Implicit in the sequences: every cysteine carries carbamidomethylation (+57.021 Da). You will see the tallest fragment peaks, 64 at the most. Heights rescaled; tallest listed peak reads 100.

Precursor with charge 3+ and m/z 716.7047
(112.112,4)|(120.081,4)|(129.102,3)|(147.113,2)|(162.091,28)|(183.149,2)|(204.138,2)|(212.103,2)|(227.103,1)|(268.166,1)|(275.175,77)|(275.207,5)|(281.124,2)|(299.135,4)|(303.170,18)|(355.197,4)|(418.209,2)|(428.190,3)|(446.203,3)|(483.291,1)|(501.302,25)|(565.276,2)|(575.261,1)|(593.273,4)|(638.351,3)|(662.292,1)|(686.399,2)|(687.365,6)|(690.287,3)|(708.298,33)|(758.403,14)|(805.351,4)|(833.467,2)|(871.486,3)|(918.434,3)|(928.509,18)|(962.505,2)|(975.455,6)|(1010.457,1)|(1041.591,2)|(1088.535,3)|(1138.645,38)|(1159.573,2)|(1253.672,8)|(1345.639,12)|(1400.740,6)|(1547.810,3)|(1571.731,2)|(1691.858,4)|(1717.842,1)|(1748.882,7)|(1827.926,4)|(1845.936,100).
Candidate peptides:
* (+26.02)-LYPGGSFFDPLGLAADPEKK (confidence 75%)
Measured neutral mass: 2147.092 Da
Assignments: 112.112 [a1]; 120.081 [immonium F]; 129.102 [y1-H2O]; 147.113 [y1]; 212.103 [PGG internal]; 227.103 [PE internal]; 268.166 [PLG internal]; 275.175 [a2]; 275.207 [y2]; 299.135 [PGGS internal]; 303.170 [b2]; 355.197 [PEK internal]; 446.203 [PGGSF internal]; 483.291 [y4-H2O]; 501.302 [y4]; 593.273 [PGGSFF internal]; 687.365 [y6]; 758.403 [y7]; 871.486 [y8]; 928.509 [y9]; 1010.457 [b9]; 1041.591 [y10]; 1138.645 [y11]; 1253.672 [y12]; 1400.740 [y13]; 1547.810 [y14]; 1691.858 [y16]; 1748.882 [y17]; 1827.926 [y18-H2O]; 1845.936 [y18]

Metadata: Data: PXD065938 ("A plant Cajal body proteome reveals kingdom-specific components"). The specimen is from Nicotiana benthamiana. Sample conditions: material: leaf nuclear fractions and isolated Cajal bodies; extract: fluorescence-activated sorted nuclei and particles, crosslink reversed; method: label-free, Orbitrap Exploris 480, top20 HCD; pooled peak list. The proteins had been digested by trypsin. Charge deconvolution was applied to those fragments whose charge was readable.